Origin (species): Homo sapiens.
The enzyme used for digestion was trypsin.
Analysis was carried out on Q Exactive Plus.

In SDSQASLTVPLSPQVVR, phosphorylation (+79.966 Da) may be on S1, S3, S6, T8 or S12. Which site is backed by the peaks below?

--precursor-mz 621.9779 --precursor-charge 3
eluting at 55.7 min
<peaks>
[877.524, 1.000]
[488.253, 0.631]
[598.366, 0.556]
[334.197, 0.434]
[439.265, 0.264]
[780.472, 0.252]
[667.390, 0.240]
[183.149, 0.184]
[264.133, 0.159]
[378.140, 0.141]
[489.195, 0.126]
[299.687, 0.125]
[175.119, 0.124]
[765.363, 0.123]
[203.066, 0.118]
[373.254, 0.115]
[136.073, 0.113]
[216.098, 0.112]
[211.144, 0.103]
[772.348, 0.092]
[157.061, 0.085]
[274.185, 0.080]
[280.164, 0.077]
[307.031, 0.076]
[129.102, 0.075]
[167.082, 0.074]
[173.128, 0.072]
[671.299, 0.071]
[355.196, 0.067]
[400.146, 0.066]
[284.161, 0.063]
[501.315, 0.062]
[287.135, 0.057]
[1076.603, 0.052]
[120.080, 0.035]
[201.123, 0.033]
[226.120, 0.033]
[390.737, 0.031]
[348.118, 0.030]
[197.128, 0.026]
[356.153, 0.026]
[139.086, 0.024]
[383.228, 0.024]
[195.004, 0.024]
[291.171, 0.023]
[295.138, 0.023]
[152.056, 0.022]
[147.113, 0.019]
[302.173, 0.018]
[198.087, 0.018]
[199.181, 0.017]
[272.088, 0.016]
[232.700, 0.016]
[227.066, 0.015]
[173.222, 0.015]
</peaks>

S12 is the modified position, so the peptide reads SDSQASLTVPLS[Phospho]PQVVR. The site that agrees with y8 2+ at 488.253 and y6 at 765.363 is S12 and not T8. S12, not S6, is consistent with y8 2+ at 488.253 and y6 at 765.363. Ion evidence (y8 2+ at 488.253, b5 at 489.195 and y6 at 765.363) fits S12, not S3.

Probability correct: 0.99
What each peak is: 175.119 is y1; 274.185 is y2; 373.254 is y3; 501.315 is y4; 598.366 is y5; 299.687 is y5 2+; 765.363 is y6; 488.253 is y8 2+; 203.066 is b2; 489.195 is b5; 291.171 is y5-NH3 2+; 667.390 is y6-H3PO4; 334.197 is y6-H3PO4 2+; 780.472 is y7-H3PO4; 390.737 is y7-H3PO4 2+; 877.524 is y8-H3PO4; 439.265 is y8-H3PO4 2+; 272.088 is b3-H2O; 400.146 is b4-H2O; 671.299 is b7-H2O; 772.348 is b8-H2O; 173.128 is internal-SL-CO; 183.149 is internal-PL-CO; 197.128 is internal-VP; 198.087 is internal-SQ-H2O; 201.123 is internal-SL; 211.144 is internal-PL; 216.098 is internal-SQ; 226.120 is internal-PQ; 284.161 is internal-SLT-H2O; 287.135 is internal-SQA; 302.173 is internal-SLT; 378.140 is internal-PLS[Phospho]